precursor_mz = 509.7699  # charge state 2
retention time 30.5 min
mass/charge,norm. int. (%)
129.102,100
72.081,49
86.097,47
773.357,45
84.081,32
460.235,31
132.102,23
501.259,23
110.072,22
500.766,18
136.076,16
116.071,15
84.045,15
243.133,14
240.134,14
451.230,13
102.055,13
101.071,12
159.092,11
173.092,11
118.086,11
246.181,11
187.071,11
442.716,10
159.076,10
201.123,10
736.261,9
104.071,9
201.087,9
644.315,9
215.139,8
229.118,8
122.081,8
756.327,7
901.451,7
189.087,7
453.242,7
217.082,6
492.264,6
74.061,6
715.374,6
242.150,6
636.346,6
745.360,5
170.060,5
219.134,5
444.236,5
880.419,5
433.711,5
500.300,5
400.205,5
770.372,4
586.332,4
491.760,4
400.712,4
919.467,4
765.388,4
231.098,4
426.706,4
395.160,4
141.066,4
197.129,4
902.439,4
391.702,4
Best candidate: WERATEKV, 90%
Chemical formula: C45H71N13O14 | Source protein: Condensin complex subunit 1 (NCAPD2, Q15021) | Measured neutral mass: 1017.525 Da
Peak annotations:
72.08  imm V
74.06  imm T
84.05  imm E-H2O
84.08  imm K-NH3
102.06  imm E
118.09  y1
159.09  imm W
246.18  y2
442.72  b7-NH3++
444.24  a3
451.23  b7++
500.77  prec-H2O++
501.26  prec-NH3++
644.32  b5
745.36  a6
756.33  b6-NH3
773.36  b6
901.45  b7

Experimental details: The sample analysed here came from Homo sapiens. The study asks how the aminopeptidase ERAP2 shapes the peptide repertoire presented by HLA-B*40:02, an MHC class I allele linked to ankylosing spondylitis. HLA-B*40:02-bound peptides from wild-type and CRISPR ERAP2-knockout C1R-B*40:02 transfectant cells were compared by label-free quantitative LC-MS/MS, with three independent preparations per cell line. HLA class I peptides immunopurified from 1x10^9 cells with W6/32 antibody, eluted with 1% TFA, 5 kDa filtered; Reprosil C18-Aqua capillary column, 180 min 7-40% acetonitrile gradient, Q Exactive Plus data-dependent MS/MS. Sample conditions: strain: HMy2.C1R transfected with HLA-B*40:02; material: B lymphoblastoid cells; extract: HLA class I-bound peptides (W6/32 immunoaffinity, acid elution). Protease treatment was omitted before the peptides were measured. The technique used to fragment the peptides was HCD.